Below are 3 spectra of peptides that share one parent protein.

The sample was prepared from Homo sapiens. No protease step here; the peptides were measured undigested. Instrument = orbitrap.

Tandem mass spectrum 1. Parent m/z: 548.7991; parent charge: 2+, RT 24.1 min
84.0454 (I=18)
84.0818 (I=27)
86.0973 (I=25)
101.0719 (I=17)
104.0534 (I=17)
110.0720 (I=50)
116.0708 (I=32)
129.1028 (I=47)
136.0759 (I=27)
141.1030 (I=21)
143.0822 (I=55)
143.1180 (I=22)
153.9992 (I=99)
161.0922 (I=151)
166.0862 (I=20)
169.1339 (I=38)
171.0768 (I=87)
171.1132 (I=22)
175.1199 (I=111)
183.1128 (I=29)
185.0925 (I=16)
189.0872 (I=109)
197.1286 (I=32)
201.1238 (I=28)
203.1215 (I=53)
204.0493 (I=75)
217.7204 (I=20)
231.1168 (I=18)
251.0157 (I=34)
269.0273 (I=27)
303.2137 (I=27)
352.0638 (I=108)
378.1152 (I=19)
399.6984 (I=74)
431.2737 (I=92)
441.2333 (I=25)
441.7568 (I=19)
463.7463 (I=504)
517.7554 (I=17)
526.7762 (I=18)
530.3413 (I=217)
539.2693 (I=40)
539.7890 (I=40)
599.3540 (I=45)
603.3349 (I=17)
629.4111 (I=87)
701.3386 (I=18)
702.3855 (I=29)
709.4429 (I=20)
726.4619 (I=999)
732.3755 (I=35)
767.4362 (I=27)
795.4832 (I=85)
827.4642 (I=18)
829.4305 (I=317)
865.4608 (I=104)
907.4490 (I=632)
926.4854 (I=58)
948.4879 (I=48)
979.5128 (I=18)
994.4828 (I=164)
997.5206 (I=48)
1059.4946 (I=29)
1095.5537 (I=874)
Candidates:
1. VAPPEYHRK | confident
Identified fragments:
84.0454 (I=18) "E-H2O immonium"
84.0818 (I=27) "K-NH3 immonium"
86.0973 (I=25) "?"
101.0719 (I=17) "?"
104.0534 (I=17) "?"
110.0720 (I=50) "H immonium"
116.0708 (I=32) "?"
129.1028 (I=47) "y1-H2O"
136.0759 (I=27) "Y immonium"
141.1030 (I=21) "?"
143.0822 (I=55) "?"
143.1180 (I=22) "a2"
153.9992 (I=99) "?"
161.0922 (I=151) "?"
166.0862 (I=20) "?"
169.1339 (I=38) "?"
171.0768 (I=87) "?"
171.1132 (I=22) "b2"
175.1199 (I=111) "?"
183.1128 (I=29) "?"
185.0925 (I=16) "?"
189.0872 (I=109) "?"
197.1286 (I=32) "?"
201.1238 (I=28) "?"
203.1215 (I=53) "?"
204.0493 (I=75) "?"
217.7204 (I=20) "?"
231.1168 (I=18) "?"
251.0157 (I=34) "?"
269.0273 (I=27) "?"
303.2137 (I=27) "y2"
352.0638 (I=108) "?"
378.1152 (I=19) "?"
399.6984 (I=74) "?"
431.2737 (I=92) "?"
441.2333 (I=25) "?"
441.7568 (I=19) "?"
463.7463 (I=504) "y7++"
517.7554 (I=17) "?"
526.7762 (I=18) "?"
530.3413 (I=217) "?"
539.2693 (I=40) "?"
539.7890 (I=40) "precursor-H2O++"
599.3540 (I=45) "?"
603.3349 (I=17) "y4"
629.4111 (I=87) "?"
701.3386 (I=18) "?"
702.3855 (I=29) "?"
709.4429 (I=20) "?"
726.4619 (I=999) "?"
732.3755 (I=35) "y5"
767.4362 (I=27) "?"
795.4832 (I=85) "?"
827.4642 (I=18) "?"
829.4305 (I=317) "y6"
865.4608 (I=104) "?"
907.4490 (I=632) "?"
926.4854 (I=58) "y7"
948.4879 (I=48) "?"
979.5128 (I=18) "y8-H2O"
994.4828 (I=164) "?"
997.5206 (I=48) "y8"
1059.4946 (I=29) "?"
1095.5537 (I=874) "?"

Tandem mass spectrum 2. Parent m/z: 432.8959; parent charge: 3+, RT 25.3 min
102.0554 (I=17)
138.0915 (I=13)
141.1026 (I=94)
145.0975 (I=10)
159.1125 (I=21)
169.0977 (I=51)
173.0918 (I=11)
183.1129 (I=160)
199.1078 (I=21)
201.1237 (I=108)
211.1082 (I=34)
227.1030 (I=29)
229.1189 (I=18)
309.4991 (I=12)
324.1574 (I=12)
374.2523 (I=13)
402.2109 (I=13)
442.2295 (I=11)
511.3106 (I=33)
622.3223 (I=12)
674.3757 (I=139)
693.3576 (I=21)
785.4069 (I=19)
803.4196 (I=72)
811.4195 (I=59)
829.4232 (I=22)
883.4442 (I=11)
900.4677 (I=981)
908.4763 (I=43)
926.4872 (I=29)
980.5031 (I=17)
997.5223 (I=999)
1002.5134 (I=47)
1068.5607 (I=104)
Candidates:
1. EVAPPEYHRKA | confident
Identified fragments:
102.0554 (I=17) "a1"
138.0915 (I=13) "?"
141.1026 (I=94) "internal AP-CO"
145.0975 (I=10) "?"
159.1125 (I=21) "?"
169.0977 (I=51) "internal AP"
173.0918 (I=11) "?"
183.1129 (I=160) "?"
199.1078 (I=21) "internal PE-CO"
201.1237 (I=108) "a2"
211.1082 (I=34) "b2-H2O"
227.1030 (I=29) "internal PE"
229.1189 (I=18) "b2"
309.4991 (I=12) "?"
324.1574 (I=12) "internal PPE"
374.2523 (I=13) "y3"
402.2109 (I=13) "y6++"
442.2295 (I=11) "y7-NH3++"
511.3106 (I=33) "y4"
622.3223 (I=12) "?"
674.3757 (I=139) "y5"
693.3576 (I=21) "?"
785.4069 (I=19) "y6-H2O"
803.4196 (I=72) "y6"
811.4195 (I=59) "internal PEYHRK"
829.4232 (I=22) "?"
883.4442 (I=11) "y7-NH3"
900.4677 (I=981) "y7"
908.4763 (I=43) "?"
926.4872 (I=29) "?"
980.5031 (I=17) "y8-NH3"
997.5223 (I=999) "y8"
1002.5134 (I=47) "?"
1068.5607 (I=104) "y9"

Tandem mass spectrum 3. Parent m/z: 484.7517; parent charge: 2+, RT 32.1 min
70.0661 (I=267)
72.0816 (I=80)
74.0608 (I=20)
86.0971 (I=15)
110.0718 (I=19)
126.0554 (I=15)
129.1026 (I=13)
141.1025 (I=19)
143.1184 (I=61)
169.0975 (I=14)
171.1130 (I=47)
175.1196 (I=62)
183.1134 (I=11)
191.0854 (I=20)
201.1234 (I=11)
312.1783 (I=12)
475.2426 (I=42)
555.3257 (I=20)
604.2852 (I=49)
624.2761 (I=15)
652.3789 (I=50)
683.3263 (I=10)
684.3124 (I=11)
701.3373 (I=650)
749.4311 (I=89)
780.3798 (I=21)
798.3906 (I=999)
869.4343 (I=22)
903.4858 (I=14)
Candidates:
1. VAPPEYHR | confident
Identified fragments:
70.0661 (I=267) "P immonium"
72.0816 (I=80) "V immonium"
74.0608 (I=20) "?"
86.0971 (I=15) "?"
110.0718 (I=19) "H immonium"
126.0554 (I=15) "?"
129.1026 (I=13) "?"
141.1025 (I=19) "internal AP-CO"
143.1184 (I=61) "a2"
169.0975 (I=14) "internal AP"
171.1130 (I=47) "b2"
175.1196 (I=62) "y1"
183.1134 (I=11) "?"
191.0854 (I=20) "?"
201.1234 (I=11) "?"
312.1783 (I=12) "y2"
475.2426 (I=42) "y3"
555.3257 (I=20) "?"
604.2852 (I=49) "y4"
624.2761 (I=15) "internal PPEYH"
652.3789 (I=50) "?"
683.3263 (I=10) "y5-H2O"
684.3124 (I=11) "y5-NH3"
701.3373 (I=650) "y5"
749.4311 (I=89) "?"
780.3798 (I=21) "y6-H2O"
798.3906 (I=999) "y6"
869.4343 (I=22) "y7"
903.4858 (I=14) "?"

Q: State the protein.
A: Mortality factor 4-like protein 1 (MORF4L1, Q9UBU8).

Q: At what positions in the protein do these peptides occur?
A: EVAPPEYHRKA (351-361), VAPPEYHR (352-359), VAPPEYHRK (352-360).

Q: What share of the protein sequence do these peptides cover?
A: The protein has 362 residues and they cover 11 of them (3%).